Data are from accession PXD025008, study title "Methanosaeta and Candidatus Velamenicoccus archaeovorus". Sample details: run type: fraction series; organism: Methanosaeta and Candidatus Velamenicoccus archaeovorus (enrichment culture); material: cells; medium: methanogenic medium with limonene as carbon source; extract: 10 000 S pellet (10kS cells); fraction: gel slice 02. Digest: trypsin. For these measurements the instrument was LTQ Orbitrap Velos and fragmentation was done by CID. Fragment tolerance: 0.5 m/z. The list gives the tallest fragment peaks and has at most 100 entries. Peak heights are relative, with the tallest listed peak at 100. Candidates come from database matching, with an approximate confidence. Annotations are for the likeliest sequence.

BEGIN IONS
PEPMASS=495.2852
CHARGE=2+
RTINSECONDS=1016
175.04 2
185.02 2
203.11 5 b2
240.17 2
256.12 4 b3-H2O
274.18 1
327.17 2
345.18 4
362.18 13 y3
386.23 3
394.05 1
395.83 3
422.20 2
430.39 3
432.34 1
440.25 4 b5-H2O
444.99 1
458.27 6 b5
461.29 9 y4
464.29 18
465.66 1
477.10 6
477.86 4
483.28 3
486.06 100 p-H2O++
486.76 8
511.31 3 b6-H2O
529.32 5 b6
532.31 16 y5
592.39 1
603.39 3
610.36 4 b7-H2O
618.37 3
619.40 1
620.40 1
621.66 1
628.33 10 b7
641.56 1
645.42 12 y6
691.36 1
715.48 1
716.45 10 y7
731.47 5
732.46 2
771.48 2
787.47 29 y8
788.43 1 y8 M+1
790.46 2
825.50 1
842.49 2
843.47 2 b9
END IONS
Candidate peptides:
* TTAALAVSQK [99%]
Mods: none; Elemental formula: C42H76N12O15; Bonds covered: 7 of 9